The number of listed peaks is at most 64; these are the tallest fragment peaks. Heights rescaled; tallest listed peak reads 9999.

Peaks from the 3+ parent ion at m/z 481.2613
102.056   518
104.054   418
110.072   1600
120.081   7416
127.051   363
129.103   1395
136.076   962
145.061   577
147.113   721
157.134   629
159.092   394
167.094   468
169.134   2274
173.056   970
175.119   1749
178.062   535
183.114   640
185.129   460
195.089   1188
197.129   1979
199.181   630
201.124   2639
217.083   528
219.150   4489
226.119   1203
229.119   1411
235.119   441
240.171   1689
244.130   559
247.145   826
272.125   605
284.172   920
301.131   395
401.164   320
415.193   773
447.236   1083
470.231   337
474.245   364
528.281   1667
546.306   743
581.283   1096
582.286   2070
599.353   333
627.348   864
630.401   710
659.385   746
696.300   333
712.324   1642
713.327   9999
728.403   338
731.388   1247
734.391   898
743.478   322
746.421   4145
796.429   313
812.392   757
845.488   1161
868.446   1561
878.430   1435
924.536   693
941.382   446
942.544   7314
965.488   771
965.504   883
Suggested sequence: DGVEVPVSLVYHK [99%]
Modified residues: none
Calculated monoisotopic mass: 1440.7613 Da
Precursor error: +0.5 ppm
Intensity explained: 29%
Cleavages seen: 11 of 12
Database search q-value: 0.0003
Observed mass: 1440.762 Da
Assigned peaks: 147.113 y1; 284.172 y2; 447.236 y3; 546.306 y4; 659.385 y5; 746.421 y6; 845.488 y7; 942.544 y8; 173.056 b2; 272.125 b3; 401.164 b4; 129.103 y1-18; 728.403 y6-18; 924.536 y8-18; 145.061 a2; 244.130 a3; 102.056 imm. E; 110.072 imm. H; 136.076 imm. Y

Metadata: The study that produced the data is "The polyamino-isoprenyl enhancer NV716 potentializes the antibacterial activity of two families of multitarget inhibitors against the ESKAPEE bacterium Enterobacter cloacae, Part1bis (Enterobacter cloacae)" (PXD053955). The sample analysed here came from Enterobacter cloacae. Sample details: strain: ATCC 23355; material: cell lysate; extract: streptavidin enrichment of click-labelled proteins. The peptides result from digestion with trypsin. The instrument in this experiment was Q Exactive Plus. Peaks come from MaxQuant's processed lists, in which most multiply charged fragments are given as 1+.